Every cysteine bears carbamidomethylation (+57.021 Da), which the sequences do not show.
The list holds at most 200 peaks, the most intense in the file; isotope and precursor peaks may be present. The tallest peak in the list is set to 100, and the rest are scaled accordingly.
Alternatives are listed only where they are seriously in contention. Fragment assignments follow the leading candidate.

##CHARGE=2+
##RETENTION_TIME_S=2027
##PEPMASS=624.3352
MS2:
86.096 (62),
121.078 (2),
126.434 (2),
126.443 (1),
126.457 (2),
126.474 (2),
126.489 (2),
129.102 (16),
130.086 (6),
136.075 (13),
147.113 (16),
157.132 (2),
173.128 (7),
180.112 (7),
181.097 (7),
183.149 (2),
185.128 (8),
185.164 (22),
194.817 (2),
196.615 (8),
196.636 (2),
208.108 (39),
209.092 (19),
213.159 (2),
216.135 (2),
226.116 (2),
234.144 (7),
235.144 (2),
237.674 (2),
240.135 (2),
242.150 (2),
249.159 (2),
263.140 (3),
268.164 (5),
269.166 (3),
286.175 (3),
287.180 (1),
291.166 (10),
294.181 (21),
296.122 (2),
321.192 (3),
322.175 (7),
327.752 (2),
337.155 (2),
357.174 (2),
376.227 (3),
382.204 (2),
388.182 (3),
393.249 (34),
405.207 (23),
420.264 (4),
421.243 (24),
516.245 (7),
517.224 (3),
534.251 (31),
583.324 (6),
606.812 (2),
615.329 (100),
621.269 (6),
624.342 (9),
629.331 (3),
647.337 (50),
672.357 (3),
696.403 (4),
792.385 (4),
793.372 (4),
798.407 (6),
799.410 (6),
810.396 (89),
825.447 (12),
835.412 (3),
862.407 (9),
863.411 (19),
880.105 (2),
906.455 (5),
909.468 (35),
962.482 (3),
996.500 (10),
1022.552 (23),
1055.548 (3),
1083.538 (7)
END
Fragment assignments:
| m/z | ion |
|---|---|
| 147.113 | y1 +K |
| 234.144 | y2 +S |
| 291.166 | y3 +G |
| 405.207 | y4 +N |
| 534.251 | y5 +E |
| 647.337 | y6 +I |
| 810.396 | y7 +Y |
| 909.468 | y8 +V |
| 1022.552 | y9 +I |
| 226.116 | b2 +QP |
| 129.102 | y1-H2O |
| 130.086 | y1-NH3 |
| 216.135 | y2-H2O |
| 388.182 | y4-NH3 |
| 516.245 | y5-H2O |
| 517.224 | y5-NH3 |
| 629.331 | y6-H2O |
| 792.385 | y7-H2O |
| 793.372 | y7-NH3 |
| 208.108 | b2-H2O |
| 209.092 | b2-NH3 |
| 321.192 | b3-H2O |
| 322.175 | b3-NH3 |
| 420.264 | b4-H2O |
| 421.243 | b4-NH3 |
| 583.324 | b5-H2O |
| 696.403 | b6-H2O |
| 825.447 | b7-H2O |
| 996.500 | b9-H2O |
| 1083.538 | b10-H2O |
| 615.329 | p-H2O++ |
| 185.164 | IV-CO internal |
| 213.159 | IV internal |
| 235.144 | VY-CO internal |
| 263.140 | VY internal |
| 357.174 | IEN internal |
| 86.096 | imm(L/I) |
| 136.075 | imm(Y) |
Rank 1: QPIVYIENGSK [0.99]
Mods: none; Chemical formula: C56H90N14O18; Bond coverage: 9 of 10; From protein: TauD/TfdA-like domain-containing protein (SMACR_02737, A0A8S9A6P8); Protein's organism: Sordaria macrospora

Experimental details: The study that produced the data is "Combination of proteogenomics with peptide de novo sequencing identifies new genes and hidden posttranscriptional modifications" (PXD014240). Material from Sordaria macrospora was analysed. Experimental condition: strain: R19027 (wild type); genotype: wild type; genome: PRJNA391581; material: mycelium; time: 7 days; medium: BMM liquid medium; method: trypsin digestion, pH 8. Cleaved with trypsin.